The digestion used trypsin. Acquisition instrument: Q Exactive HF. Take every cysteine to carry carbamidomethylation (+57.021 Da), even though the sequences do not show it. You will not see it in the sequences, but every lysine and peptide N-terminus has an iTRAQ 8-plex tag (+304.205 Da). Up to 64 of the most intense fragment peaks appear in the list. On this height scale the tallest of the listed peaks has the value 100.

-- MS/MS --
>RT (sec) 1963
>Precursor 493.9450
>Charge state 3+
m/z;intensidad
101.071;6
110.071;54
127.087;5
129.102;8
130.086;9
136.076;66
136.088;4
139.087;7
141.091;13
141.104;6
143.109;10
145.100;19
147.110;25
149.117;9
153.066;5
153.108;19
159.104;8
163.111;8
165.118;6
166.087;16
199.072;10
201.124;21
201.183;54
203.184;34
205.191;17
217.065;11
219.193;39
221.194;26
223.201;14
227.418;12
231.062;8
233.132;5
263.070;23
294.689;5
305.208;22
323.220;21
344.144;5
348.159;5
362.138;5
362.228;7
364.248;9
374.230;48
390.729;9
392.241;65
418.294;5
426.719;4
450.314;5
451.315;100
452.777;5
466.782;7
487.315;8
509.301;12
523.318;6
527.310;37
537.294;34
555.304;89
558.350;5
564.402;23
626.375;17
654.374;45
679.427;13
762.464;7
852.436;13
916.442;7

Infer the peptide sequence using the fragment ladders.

Charge 3+ and m/z 493.9450 put the neutral mass of the precursor at 1478.813 Da.

The y ions, taken from the C-terminus, build up from water plus a proton (19.018):
y1 451.315: +432.297 = K(+304.21)
y2 564.402: +113.087 = L/I
y3 679.427: +115.025 = D
Beyond the last y ion, up to the whole peptide (MH+): 800.39 = a gap (residues unknown)

For the b series, read from the N-terminus and start from a proton (1.007):
b1 392.241: +391.234 = S with the terminal +304.21
b2 555.304: +163.063 = Y
b3 654.374: +99.070 = V
b5 916.442: +262.068 = a gap consistent with D + M(+15.99), or M + M
Subtract the last b ion from the whole peptide (MH+, less water): 545.37 = a gap consistent with K(+304.21) + L/I

Between the cleavages of b 654.374 and y 679.427, by the precursor mass: 147.03 = M(+15.99)

Sequence matched: SYVM(+15.99)DIK (theoretical mass 1478.826 Da). Caveat: nothing in these steps tells L from I.

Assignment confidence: near certain, 99%
Ion assignments: [(451.32, "y1"), (564.40, "y2"), (679.43, "y3"), (392.24, "b1"), (555.30, "b2"), (654.37, "b3"), (916.44, "b5"), (762.46, "y4-CH4SO"), (537.29, "b2-H2O"), (852.44, "b5-CH4SO"), (364.25, "a1"), (527.31, "a2"), (626.38, "a3"), (263.07, "internal M(+15.99)D"), (362.14, "internal VM(+15.99)D"), (136.08, "Imm-Y")]